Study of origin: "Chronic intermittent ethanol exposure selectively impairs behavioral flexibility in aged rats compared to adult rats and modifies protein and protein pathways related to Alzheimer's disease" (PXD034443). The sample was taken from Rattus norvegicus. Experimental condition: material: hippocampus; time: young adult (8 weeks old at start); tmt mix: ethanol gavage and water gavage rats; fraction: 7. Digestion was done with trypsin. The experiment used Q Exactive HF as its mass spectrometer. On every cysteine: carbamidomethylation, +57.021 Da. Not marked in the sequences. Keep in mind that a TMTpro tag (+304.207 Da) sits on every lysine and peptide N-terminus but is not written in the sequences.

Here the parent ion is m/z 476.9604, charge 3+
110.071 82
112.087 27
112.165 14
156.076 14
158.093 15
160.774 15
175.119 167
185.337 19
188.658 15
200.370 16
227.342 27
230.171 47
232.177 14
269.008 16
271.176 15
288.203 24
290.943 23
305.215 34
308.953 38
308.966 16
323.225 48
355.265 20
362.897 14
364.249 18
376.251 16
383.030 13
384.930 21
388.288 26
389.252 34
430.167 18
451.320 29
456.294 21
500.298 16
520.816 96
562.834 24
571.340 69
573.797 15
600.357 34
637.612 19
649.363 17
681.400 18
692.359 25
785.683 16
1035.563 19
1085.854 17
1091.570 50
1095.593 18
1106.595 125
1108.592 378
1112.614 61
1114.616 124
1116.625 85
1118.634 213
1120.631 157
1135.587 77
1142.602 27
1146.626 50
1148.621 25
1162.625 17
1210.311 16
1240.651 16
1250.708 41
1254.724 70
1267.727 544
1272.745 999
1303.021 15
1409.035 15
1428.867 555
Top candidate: KSSETLR
Confidence in the match: 0.90
Runners-up: none found
Mass error: +0.0 ppm | Intensity explained: 22% | Cleavages seen: 5 of 6 | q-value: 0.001 | From protein: 2',3'-cyclic-nucleotide 3'-phosphodiesterase (Cnp, P13233)
Fragment assignments: 112.09 -> imm(R-NH3); 158.09 -> y1-NH3; 175.12 -> y1; 271.18 -> y2-NH3; 288.20 -> y2; 305.22 -> whole tag; 389.25 -> y3; 456.29 -> b3++; 520.82 -> b4++; 571.34 -> b5++; 692.36 -> y6; 1428.87 -> parent